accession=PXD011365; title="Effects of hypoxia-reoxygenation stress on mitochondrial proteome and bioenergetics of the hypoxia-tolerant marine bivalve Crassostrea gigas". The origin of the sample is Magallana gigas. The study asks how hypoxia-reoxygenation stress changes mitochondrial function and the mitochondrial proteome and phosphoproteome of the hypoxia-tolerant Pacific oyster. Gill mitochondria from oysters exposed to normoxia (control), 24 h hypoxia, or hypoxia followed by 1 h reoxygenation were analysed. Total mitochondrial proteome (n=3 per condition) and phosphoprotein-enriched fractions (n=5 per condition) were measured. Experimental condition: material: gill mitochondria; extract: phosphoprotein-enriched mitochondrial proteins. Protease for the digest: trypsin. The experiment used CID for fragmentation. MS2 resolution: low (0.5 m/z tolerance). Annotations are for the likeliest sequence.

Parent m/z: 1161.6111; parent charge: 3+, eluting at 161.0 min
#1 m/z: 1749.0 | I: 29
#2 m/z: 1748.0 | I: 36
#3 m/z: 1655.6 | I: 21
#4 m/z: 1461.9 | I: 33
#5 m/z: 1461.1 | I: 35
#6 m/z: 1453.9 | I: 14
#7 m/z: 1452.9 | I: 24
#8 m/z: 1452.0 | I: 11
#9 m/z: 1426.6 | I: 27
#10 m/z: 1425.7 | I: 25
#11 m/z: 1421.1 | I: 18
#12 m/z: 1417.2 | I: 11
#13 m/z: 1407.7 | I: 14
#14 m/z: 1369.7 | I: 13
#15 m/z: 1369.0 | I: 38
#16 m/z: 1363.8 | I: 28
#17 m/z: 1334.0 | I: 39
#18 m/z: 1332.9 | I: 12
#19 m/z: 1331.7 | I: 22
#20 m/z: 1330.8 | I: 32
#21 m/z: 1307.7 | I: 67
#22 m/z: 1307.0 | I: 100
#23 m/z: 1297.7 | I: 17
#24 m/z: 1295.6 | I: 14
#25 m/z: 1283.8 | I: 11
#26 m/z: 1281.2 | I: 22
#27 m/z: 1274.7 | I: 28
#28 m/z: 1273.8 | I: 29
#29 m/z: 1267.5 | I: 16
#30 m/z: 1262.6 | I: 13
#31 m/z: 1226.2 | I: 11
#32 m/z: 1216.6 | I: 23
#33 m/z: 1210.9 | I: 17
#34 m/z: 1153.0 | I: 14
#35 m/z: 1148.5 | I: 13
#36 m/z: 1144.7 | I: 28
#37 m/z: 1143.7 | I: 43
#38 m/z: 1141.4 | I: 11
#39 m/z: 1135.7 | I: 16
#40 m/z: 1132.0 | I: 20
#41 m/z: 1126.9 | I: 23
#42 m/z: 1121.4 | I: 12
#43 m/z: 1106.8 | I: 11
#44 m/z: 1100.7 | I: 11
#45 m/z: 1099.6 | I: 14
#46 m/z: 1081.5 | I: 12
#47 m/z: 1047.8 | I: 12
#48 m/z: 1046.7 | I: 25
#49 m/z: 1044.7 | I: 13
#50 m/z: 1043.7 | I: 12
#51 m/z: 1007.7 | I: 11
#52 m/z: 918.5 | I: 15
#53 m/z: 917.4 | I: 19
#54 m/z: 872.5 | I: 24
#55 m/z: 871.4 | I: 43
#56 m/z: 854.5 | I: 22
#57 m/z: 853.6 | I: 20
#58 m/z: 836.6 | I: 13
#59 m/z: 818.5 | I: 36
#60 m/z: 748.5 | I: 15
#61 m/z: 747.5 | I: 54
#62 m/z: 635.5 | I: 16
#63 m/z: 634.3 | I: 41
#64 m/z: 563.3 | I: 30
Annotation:
563.3  y4
634.3  y5
747.5  y6
818.5  y7
1046.7  y9
1216.6  y11
1273.8  y12
1330.8  y13
1307.0  y26(2+)
871.4  b9
1099.6  b11
1283.8  b27(2+)
1369.0  b29(2+)
1461.1  b31(2+)
1297.7  y26-18(2+)
853.6  b9-18
854.5  b9-17
1452.0  b31-18(2+)
917.4  y18(2+) or y8
635.5  y5 iso1
748.5  y6 iso1
872.5  b9 iso1
1047.8  y9 iso1
1100.7  b11 iso1
1274.7  y12 iso1
1331.7  y13 iso1
Possible peptides: {"ASVSEVANLPMPVVAAIDGFALGGGLEVALAC[Carbamidomethyl]DIR": "90%"}
Modifications: carbamidomethylation on C32
Monoisotopic mass: 3481.7949 Da
Precursor error: +4.8 ppm
Explained intensity: 49%
Bonds covered: 11 of 34